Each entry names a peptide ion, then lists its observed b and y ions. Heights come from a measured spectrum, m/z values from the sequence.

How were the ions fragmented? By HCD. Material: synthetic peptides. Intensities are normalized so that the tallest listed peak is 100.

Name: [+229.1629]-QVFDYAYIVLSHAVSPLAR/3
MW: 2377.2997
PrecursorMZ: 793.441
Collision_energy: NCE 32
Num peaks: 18
120.081 18 imm(F)
175.119 26 y1
425.748 34 y8²⁺
456.293 11 y4
543.325 32 y5
575.341 16 y11²⁺
642.393 39 y6
713.430 43 y7
719.393 25 b4
850.489 44 y8
868.964 14 b13²⁺
937.521 67 y9
953.493 100 b6
1050.605 30 y10
1116.556 81 b7
1149.674 28 y11
1229.640 18 b8
1328.709 16 b9

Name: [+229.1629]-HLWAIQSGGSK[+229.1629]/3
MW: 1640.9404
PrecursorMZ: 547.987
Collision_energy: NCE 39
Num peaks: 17
240.660 2 b2²⁺
333.700 35 b3²⁺
367.229 31 b1
369.218 100 b4²⁺
376.276 25 y1
425.760 4 b5²⁺
463.308 17 y2
480.313 51 b2
489.790 2 b6²⁺
520.329 26 y3
577.351 44 y4
664.383 69 y5
666.393 38 b3
737.430 83 b4
792.441 22 y6
850.514 20 b5
905.525 4 y7

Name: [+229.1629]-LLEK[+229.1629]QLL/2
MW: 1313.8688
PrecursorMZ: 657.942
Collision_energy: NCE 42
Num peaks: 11
132.102 4 y1
245.186 2 y2
343.254 100 b1
456.338 46 b2
471.823 27 b4²⁺
535.852 46 b5²⁺
585.381 49 b3
592.394 12 b6²⁺
730.502 19 y4
859.545 15 y5
972.629 16 y6

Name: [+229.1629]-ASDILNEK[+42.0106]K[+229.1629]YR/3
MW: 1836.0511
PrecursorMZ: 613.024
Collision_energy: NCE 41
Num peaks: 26
175.119 30 y1
301.207 18 b1
338.182 7 y2
348.224 2 y3²⁺
388.239 9 b2
433.276 12 y4²⁺
497.798 3 y5²⁺
503.266 100 b3
554.819 4 y6²⁺
611.361 4 y7²⁺
616.350 37 b4
667.903 14 y8²⁺
695.440 3 y3
725.417 2 y9²⁺
729.434 11 b5
750.445 3 b9²⁺
768.933 5 y10²⁺
831.977 8 b10²⁺
843.477 6 b6
865.546 4 y4
972.520 7 b7
994.588 4 y5
1108.631 7 y6
1142.625 2 b8
1221.715 5 y7
1334.799 1 y8

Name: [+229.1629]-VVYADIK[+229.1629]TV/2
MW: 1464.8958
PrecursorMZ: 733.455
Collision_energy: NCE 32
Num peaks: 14
329.239 100 b1
428.307 62 b2
576.392 21 y3
591.370 24 b3
624.392 44 b7²⁺
662.407 13 b4
674.916 24 b8²⁺
689.476 55 y4
777.434 50 b5
804.503 12 y5
875.540 15 y6
890.518 7 b6
1038.603 23 y7
1137.672 25 y8

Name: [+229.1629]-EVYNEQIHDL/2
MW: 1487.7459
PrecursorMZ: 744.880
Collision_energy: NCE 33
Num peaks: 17
247.129 2 y2
359.213 12 b1
384.188 94 y3
458.281 26 b2
497.272 10 y4
621.345 23 b3
621.819 31 b8²⁺
625.330 2 y5
679.333 61 b9²⁺
735.387 28 b4
754.373 1 y6
864.430 39 b5
868.416 1 y7
992.489 100 b6
1031.479 2 y8
1105.573 62 b7
1130.548 1 y9

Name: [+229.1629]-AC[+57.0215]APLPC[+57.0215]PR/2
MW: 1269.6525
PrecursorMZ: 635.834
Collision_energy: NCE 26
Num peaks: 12
175.119 21 y1
272.172 27 y2
301.207 40 b1
461.238 39 b2
529.255 29 y4
532.275 63 b3
629.328 9 b4
739.392 72 y6
742.412 100 b5
810.429 27 y7
970.460 46 y8
999.495 42 b7

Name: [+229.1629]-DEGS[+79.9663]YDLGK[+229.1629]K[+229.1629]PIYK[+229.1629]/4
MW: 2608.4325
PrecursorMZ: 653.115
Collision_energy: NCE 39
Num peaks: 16
345.197 18 b1
375.242 2 y4²⁺
376.276 18 y1
474.240 9 b2
507.676 9 y7³⁺
531.261 4 b3
539.339 17 y2
545.371 100 y8³⁺
553.871 9 y5²⁺
583.713 3 y9³⁺
638.067 20 y10³⁺
712.741 3 y12³⁺
749.476 30 y4
761.010 4 y7²⁺
817.552 3 y8²⁺
976.350 3 b6

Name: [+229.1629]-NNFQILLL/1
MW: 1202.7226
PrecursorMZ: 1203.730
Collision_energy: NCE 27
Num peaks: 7
344.213 7 b1
458.256 12 b2
605.324 24 b3
733.383 64 b4
846.467 91 b5
959.551 100 b6
1072.635 80 b7

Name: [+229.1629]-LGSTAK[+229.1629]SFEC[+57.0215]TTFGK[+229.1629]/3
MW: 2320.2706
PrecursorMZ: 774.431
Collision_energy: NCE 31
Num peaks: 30
343.254 54 b1
376.276 33 y1
400.276 11 b2
433.297 50 y2
487.308 10 b3
508.829 29 b6²⁺
552.345 22 b7²⁺
580.366 44 y3
588.355 15 b4
625.879 36 b8²⁺
659.393 10 b5
681.413 37 y4
690.400 80 b9²⁺
770.416 39 b10²⁺
782.461 28 y5
820.940 33 b11²⁺
831.950 16 y10²⁺
867.468 18 y11²⁺
871.463 42 b12²⁺
917.992 17 y12²⁺
942.492 50 y6
944.998 28 b13²⁺
961.508 17 y13²⁺
973.508 20 b14²⁺
990.019 100 y14²⁺
1071.534 21 y7
1218.603 11 y8
1250.751 3 b8
1305.635 18 y9
1379.793 6 b9

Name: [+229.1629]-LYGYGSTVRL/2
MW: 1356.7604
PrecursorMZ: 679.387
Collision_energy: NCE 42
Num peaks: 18
132.102 5 y1
288.203 14 y2
343.254 100 b1
387.271 11 y3
426.732 3 y8²⁺
488.319 4 y4
506.318 33 b2
563.339 64 b3
575.351 2 y5
613.840 13 b9²⁺
632.373 10 y6
726.402 31 b4
783.424 43 b5
795.436 5 y7
852.457 39 y8
870.456 36 b6
971.504 24 b7
1015.521 42 y9

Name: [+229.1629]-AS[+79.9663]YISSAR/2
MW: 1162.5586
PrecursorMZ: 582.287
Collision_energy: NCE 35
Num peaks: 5
175.119 7 y1
301.207 3 b1
420.220 3 y4
533.304 100 y5
696.367 4 y6

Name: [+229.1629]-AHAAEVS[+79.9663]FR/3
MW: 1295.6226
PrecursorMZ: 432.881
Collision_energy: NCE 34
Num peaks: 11
175.119 12 y1
219.637 100 b2²⁺
255.155 59 b3²⁺
290.674 22 b4²⁺
301.207 28 b1
322.187 11 y2
355.195 13 b5²⁺
438.266 87 b2
509.303 12 b3
580.340 5 b4
709.383 4 b5

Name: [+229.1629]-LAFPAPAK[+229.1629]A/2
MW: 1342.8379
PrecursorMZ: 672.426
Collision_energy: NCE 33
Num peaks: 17
308.205 2 y4²⁺
343.254 46 b1
392.250 2 y6²⁺
414.291 75 b2
447.313 8 y2
465.784 3 y7²⁺
518.350 2 y3
561.360 100 b3
615.403 51 y4
627.902 20 b8²⁺
658.413 3 b4
686.440 10 y5
729.450 17 b5
783.493 96 y6
897.540 2 b7
930.561 19 y7
1001.598 19 y8